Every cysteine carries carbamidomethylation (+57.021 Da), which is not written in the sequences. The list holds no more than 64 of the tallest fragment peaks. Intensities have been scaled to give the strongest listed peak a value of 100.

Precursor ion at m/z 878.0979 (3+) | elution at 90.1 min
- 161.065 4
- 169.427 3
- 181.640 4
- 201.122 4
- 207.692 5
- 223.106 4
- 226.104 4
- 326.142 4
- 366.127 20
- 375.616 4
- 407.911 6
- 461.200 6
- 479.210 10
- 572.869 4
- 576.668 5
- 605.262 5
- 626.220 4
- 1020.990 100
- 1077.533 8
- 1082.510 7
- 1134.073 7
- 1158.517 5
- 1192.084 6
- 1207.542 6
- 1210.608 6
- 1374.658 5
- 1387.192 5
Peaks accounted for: 1082.510 = y10; 1210.608 = y11 +K; 1020.990 = y18^2+; 1077.533 = y19^2+ +L; 1134.073 = y20^2+ +L; 366.127 = b3 +SYD; 479.210 = b4 +L; 461.200 = b4-18; 223.106 = a2
Call: SYDLLPIENDVYKYETSGIGEAR
Match confidence: 60%
Other contenders: none found
Precursor neutral mass: 2631.272 Da

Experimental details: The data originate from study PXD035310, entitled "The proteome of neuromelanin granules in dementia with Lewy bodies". The sample is from Homo sapiens. Digest: trypsin. Spectra were recorded on Orbitrap Fusion Lumos using HCD fragmentation.